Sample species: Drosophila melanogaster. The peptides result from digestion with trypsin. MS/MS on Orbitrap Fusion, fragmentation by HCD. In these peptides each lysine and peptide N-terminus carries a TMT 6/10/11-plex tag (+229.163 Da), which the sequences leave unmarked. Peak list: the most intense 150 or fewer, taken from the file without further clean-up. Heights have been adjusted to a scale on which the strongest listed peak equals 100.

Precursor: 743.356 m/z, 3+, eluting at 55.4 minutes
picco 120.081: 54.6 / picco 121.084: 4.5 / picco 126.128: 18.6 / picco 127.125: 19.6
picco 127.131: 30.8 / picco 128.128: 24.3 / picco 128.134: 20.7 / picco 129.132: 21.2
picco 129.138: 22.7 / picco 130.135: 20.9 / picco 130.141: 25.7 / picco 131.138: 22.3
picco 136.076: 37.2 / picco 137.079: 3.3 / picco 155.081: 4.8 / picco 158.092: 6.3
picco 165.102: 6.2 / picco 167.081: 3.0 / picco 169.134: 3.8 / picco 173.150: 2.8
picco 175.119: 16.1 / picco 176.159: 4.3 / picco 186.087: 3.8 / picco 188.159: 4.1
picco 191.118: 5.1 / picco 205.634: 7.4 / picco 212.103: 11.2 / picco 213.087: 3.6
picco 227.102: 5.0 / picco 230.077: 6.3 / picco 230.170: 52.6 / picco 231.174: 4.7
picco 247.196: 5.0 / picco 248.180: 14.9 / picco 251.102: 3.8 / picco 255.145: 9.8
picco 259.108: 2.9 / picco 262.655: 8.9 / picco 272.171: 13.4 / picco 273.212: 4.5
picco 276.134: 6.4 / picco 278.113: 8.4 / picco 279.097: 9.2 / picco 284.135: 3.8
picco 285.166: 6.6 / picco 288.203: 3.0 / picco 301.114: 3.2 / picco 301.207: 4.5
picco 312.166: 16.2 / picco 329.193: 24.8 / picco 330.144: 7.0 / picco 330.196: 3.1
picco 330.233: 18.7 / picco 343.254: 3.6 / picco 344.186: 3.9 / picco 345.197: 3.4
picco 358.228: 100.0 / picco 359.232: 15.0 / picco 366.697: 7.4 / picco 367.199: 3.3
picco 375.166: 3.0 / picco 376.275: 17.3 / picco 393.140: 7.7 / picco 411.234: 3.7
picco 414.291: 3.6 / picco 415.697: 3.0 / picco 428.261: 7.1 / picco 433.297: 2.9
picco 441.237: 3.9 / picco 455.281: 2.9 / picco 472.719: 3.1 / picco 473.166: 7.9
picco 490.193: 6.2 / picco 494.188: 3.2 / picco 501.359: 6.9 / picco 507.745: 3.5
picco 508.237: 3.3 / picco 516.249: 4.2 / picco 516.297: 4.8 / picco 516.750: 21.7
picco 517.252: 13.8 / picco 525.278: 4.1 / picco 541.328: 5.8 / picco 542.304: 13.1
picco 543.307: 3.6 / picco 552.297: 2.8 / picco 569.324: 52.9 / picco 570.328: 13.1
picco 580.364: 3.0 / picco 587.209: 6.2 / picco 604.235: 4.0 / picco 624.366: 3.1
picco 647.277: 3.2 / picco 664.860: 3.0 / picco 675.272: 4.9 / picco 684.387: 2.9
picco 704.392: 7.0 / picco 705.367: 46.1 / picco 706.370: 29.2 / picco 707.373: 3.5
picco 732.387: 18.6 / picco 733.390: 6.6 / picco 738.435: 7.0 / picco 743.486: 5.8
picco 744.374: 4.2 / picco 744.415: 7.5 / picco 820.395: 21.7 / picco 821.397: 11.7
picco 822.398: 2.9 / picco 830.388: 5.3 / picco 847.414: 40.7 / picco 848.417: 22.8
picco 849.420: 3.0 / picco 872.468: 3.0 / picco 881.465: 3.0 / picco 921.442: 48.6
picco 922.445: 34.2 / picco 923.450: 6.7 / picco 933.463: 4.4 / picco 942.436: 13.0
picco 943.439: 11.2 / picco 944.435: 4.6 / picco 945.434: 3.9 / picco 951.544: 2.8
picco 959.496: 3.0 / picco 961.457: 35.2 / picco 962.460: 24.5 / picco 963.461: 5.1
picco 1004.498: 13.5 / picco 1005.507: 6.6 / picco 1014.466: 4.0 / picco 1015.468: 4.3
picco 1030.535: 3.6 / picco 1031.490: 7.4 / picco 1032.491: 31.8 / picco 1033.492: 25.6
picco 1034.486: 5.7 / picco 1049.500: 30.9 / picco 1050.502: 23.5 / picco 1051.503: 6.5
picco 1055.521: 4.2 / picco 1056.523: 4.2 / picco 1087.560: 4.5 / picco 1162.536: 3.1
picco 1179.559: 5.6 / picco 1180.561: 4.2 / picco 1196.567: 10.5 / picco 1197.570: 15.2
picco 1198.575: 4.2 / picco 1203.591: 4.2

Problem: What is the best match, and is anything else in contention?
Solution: QPNYDNAFQTDYNVGPR (0.99)

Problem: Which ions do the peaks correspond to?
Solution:
175.119: y1
272.171: y2
329.193: y3
165.102: y3^2
428.261: y4
542.304: y5
705.367: y6
820.395: y7
921.442: y8
1049.500: y9
1196.567: y10
358.228: b1
455.281: b2
569.324: b3
732.387: b4
847.414: b5
961.457: b6
1032.491: b7
1179.559: b8
158.092: y1-NH3
255.145: y2-NH3
312.166: y3-NH3
411.234: y4-NH3
525.278: y5-NH3
1031.490: y9-H2O
516.249: y9-H2O^2
552.297: b3-NH3
1015.468: b7-NH3
1162.536: b8-NH3
330.233: a1
541.328: a3
704.392: a4
933.463: a6
1004.498: a7
155.081: internal GP
186.087: internal NA
212.103: internal PN
230.077: internal DN
251.102: internal YD-CO
276.134: internal FQ
278.113: internal NY
279.097: internal YD
301.114: internal DNA
375.166: internal PNY
393.140: internal NYD
490.193: internal PNYD
494.188: internal TDYN
604.235: internal PNYDN
675.272: internal PNYDNA
120.081: immonium F
136.076: immonium Y
230.170: intact tag
126.128: tag reporter
127.125: tag reporter
127.131: tag reporter
128.128: tag reporter
128.134: tag reporter
129.132: tag reporter
129.138: tag reporter
130.135: tag reporter
130.141: tag reporter
131.138: tag reporter
121.084: immonium F M+1
137.079: immonium Y M+1
231.174: intact tag M+1
330.196: y3 M+1
359.232: b1 M+1
543.307: y5 M+1
570.328: b3 M+1
706.370: y6 M+1
707.373: y6 M+2
733.390: b4 M+1
821.397: y7 M+1
822.398: y7 M+2
848.417: b5 M+1
849.420: b5 M+2
922.445: y8 M+1
923.450: y8 M+2
962.460: b6 M+1
963.461: b6 M+2
1005.507: a7 M+1
1033.492: b7 M+1
1050.502: y9 M+1
1051.503: y9 M+2
1180.561: b8 M+1
1197.570: y10 M+1
1198.575: y10 M+2

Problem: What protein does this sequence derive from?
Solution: RH02620p (Dmel\CG10680, Q9VIQ5), residues 123 to 139; it is shared, with other genes numbering 1.

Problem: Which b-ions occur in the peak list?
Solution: b1, b2, b3, b4, b5, b6, b7 and b8.

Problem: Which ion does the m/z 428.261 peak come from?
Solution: Ion: y4. m/z: 428.261. Corresponds to the last 4 residues (VGPR), charge 1+.